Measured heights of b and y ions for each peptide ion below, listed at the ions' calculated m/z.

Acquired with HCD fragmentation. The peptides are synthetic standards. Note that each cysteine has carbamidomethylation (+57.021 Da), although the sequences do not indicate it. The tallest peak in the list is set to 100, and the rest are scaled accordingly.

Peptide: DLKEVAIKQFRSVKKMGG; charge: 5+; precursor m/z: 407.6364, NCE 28
133.061 7 y2
229.118 7 b2
357.213 8 b3
379.878 6 y10³⁺
385.226 20 b7²⁺
392.196 8 y4
422.576 40 y11³⁺
460.271 73 y12³⁺
483.950 100 y13³⁺
486.256 34 b4
505.284 15 y9²⁺
516.973 7 y14³⁺
520.291 4 y5
559.987 9 y15³⁺
569.313 35 y10²⁺
585.324 15 b5
602.685 8 y16³⁺
633.361 36 y11²⁺
656.361 4 b6

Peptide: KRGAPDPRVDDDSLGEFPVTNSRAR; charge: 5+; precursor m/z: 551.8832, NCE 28
175.119 8 y1
246.156 1 y2
300.839 18 y8³⁺
313.174 4 b6²⁺
349.861 9 y9³⁺
352.694 2 y6²⁺
402.228 6 y7²⁺
411.883 1 y11³⁺
441.553 3 b12³⁺
449.577 2 y12³⁺
450.754 99 y8²⁺
470.564 7 b13³⁺
508.258 2 b14³⁺
524.288 44 y9²⁺
527.266 4 b15³⁺
546.799 4 b10²⁺
570.280 3 b16³⁺
588.810 15 y10²⁺
604.313 4 b11²⁺
617.320 100 y11²⁺
625.342 52 b6
661.826 13 b12²⁺
673.862 9 y12²⁺
705.342 41 b13²⁺
711.022 5 y19³⁺
761.884 11 b14²⁺
790.395 16 b15²⁺
854.916 20 b16²⁺

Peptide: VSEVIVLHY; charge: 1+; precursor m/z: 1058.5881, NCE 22
319.140 44 y2
415.219 6 b4
432.224 36 y3
528.303 19 b5
531.293 25 y4
627.371 35 b6
644.377 8 y5
740.455 47 b7
743.445 6 y6
877.514 100 b8

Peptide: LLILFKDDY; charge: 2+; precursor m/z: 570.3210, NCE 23
182.081 6 y1
227.175 84 b2
297.108 1 y2
340.259 32 b3
412.135 1 y3
453.344 9 b4
457.237 20 y7²⁺
479.784 1 b8²⁺
513.779 2 y8²⁺
540.230 9 y4
600.412 2 b5
687.298 48 y5
728.507 1 b6
800.383 64 y6
843.534 1 b7
913.467 100 y7
958.561 8 b8
1026.551 7 y8

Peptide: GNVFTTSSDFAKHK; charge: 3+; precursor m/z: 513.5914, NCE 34
147.113 58 y1
172.072 100 b2
271.140 24 b3
284.172 42 y2
412.267 9 y3
416.719 5 y7²⁺
460.235 18 y8²⁺
483.304 7 y4
510.759 34 y9²⁺
561.283 63 y10²⁺
628.301 6 b12²⁺
630.372 8 y5
634.817 34 y11²⁺
745.399 12 y6
832.431 16 y7
919.463 26 y8
1020.511 19 y9

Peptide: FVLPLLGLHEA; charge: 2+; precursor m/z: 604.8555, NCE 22
219.098 1 y2
247.144 58 b2
356.156 4 y3
360.228 30 b3
376.719 1 y7²⁺
425.245 24 y8²⁺
457.281 1 b4
469.241 1 y4
481.787 45 y9²⁺
526.262 10 y5
531.321 1 y10²⁺
560.332 1 b10²⁺
570.365 2 b5
639.346 4 y6
683.449 4 b6
740.471 1 b7
752.430 2 y7
849.483 100 y8
853.555 2 b8
962.567 32 y9
990.614 1 b9
1061.635 1 y10

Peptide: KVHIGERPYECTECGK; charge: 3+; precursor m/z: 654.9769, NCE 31
147.113 17 y1
204.134 20 y2
228.171 8 b2
364.165 30 y3
365.230 10 b3
478.314 7 b4
493.208 3 y4
594.255 5 y5
605.322 4 b10²⁺
650.276 6 y10²⁺
714.798 4 y11²⁺
743.308 100 y12²⁺
754.286 4 y6
799.851 83 y13²⁺
868.380 75 y14²⁺
908.909 4 b15²⁺
917.914 22 y15²⁺
1143.445 4 y9
1485.610 3 y12

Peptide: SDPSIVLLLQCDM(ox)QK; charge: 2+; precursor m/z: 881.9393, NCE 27
147.113 5 y1
203.066 3 b2
275.171 5 y2
300.119 5 b3
387.151 13 b4
422.207 15 y3
500.235 29 b5
537.234 14 y4
599.304 46 b6
697.264 40 y5
712.388 37 b7
780.910 28 y13²⁺
825.323 61 y6
825.472 37 b8
938.407 100 y7
1051.491 75 y8
1066.614 3 b10
1164.575 85 y9
1263.644 81 y10
1376.728 8 y11
1463.760 7 y12

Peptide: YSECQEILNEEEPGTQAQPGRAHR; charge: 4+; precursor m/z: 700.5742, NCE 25
251.103 1 b2
347.199 1 y6²⁺
380.145 1 b3
393.543 1 y11³⁺
411.228 1 y7²⁺
425.894 29 y12³⁺
446.747 3 y8²⁺
468.908 1 y13³⁺
510.776 2 y9²⁺
540.176 1 b4
561.300 2 y10²⁺
589.810 7 y11²⁺
592.951 1 y16³⁺
630.645 2 y17³⁺
638.337 100 y12²⁺
668.234 2 b5
668.340 1 y18³⁺
702.858 24 y13²⁺
767.379 19 y14²⁺
797.277 9 b6
807.384 1 y21³⁺
831.901 10 y15²⁺
850.398 1 y22³⁺
888.922 16 y16²⁺
910.361 12 b7
945.464 4 y17²⁺
1002.006 1 y18²⁺
1023.445 4 b8
1137.488 1 b9
1266.531 1 b10
1395.573 1 b11
1524.616 1 b12

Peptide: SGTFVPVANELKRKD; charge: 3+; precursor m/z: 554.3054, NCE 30
134.045 2 y1
145.061 2 b2
246.108 7 b3
262.140 2 y2
393.177 3 b4
418.241 1 y3
487.275 3 y8²⁺
492.245 3 b5
536.809 3 y9²⁺
585.336 100 y10²⁺
634.870 24 y11²⁺
659.420 2 y5
708.404 12 y12²⁺
758.928 3 y13²⁺
787.438 2 y14²⁺
902.505 3 y7
973.543 4 y8
1169.664 3 y10

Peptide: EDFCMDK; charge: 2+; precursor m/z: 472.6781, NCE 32
147.113 37 y1
245.077 8 b2
262.140 75 y2
277.109 4 y4²⁺
350.643 13 y5²⁺
393.180 73 y3
553.211 100 y4
700.279 39 y5
815.306 12 y6

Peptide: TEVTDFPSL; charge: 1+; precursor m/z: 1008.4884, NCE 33
219.134 17 y2
231.098 100 b2
316.187 96 y3
330.166 40 b3
431.214 11 b4
463.255 21 y4
546.241 21 b5
693.309 4 b6

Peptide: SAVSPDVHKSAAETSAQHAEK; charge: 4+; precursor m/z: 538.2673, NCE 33
147.113 14 y1
159.076 69 b2
258.145 27 b3
276.155 9 y2
342.177 6 y6²⁺
345.177 7 b4
347.193 13 y3
385.693 8 y7²⁺
436.217 16 y8²⁺
484.251 18 y4
498.915 3 y14³⁺
500.738 8 y9²⁺
504.759 2 b10²⁺
531.938 14 y15³⁺
536.257 8 y10²⁺
540.278 2 b11²⁺
570.280 12 y16³⁺
602.631 100 y17³⁺
612.310 16 y5
615.291 7 y12²⁺
625.638 21 b19³⁺
631.641 67 y18³⁺
664.664 4 y19³⁺
679.339 17 y13²⁺
683.347 28 y6
747.868 28 y14²⁺
770.379 36 y7
797.403 18 y15²⁺
854.916 23 y16²⁺
871.427 34 y8
903.442 40 y17²⁺
946.958 8 y18²⁺
1000.469 13 y9
1071.506 10 y10
1142.544 3 y11
1229.576 9 y12

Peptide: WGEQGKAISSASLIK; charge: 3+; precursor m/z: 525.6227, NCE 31
147.113 28 y1
244.108 4 b2
260.197 12 y2
373.151 4 b3
460.313 12 y4
531.350 10 y5
537.830 5 y11²⁺
601.859 17 y12²⁺
618.382 30 y6
666.380 12 y13²⁺
694.891 100 y14²⁺
705.414 100 y7
757.363 11 b7
818.498 27 y8
889.535 30 y9
1074.652 4 y11